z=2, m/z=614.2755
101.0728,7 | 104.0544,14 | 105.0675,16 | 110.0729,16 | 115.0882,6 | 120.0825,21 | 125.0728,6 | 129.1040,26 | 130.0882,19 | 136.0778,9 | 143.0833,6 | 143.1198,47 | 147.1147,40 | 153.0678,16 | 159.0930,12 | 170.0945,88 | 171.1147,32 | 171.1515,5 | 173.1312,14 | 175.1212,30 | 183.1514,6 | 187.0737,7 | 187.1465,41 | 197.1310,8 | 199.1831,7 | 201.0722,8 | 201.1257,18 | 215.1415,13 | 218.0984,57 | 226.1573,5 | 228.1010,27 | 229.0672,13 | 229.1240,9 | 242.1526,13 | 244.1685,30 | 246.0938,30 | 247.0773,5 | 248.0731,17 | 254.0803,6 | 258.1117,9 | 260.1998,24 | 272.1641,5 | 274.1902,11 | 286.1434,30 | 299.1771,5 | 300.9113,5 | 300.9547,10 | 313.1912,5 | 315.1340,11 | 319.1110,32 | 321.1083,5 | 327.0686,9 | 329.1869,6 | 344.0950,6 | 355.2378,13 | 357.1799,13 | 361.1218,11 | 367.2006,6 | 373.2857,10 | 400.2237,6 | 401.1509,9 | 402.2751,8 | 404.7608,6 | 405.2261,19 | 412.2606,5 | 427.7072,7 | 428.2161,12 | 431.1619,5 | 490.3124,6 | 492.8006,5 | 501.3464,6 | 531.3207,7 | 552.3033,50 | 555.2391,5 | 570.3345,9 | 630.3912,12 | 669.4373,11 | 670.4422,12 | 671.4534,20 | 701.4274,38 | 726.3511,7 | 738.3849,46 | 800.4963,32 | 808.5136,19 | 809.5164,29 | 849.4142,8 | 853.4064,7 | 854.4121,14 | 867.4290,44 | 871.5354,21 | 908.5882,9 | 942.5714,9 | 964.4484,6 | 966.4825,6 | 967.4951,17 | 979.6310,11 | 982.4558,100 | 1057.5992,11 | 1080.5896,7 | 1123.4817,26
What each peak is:
104.05: M immonium
120.08: F immonium
159.09: W immonium
175.12: y1
218.10: a2
229.07: b2-NH3
246.09: b2
274.19: y2
344.10: b3-NH3
361.12: b3
431.16: DEW internal
552.30: y4
738.38: y5
849.41: y6-H2O
867.43: y6
964.45: y7-H2O
982.46: y7
Best hit: NMDEWFMVR
Confidence in the match: almost certain
Competing matches: nothing close
Modified residues: none | Calculated monoisotopic mass: 1226.5212 Da | Precursor error: +12.4 ppm | Intensity explained: 28% | Bond coverage: 6 of 8 | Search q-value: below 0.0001 | Measured neutral mass: 1226.536 Da
Probable co-eluting peptide: GLDAAVAVEAALK (2+), giving y1 147.11, b2 171.11, y2 260.20, b3 286.14, b4 357.18, y4 402.28, b5 428.22, y5 531.32, y6 630.39, y7 701.43, y8 800.50, y9 871.54, y10 942.57, y11 1057.60

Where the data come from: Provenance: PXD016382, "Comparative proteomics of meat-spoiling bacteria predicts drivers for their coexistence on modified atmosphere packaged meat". The sample: material: bacterial cells; medium: meat simulation medium; time: exponential growth phase. The digesting enzyme was trypsin. Run on Q Exactive HF-X, fragmented with HCD.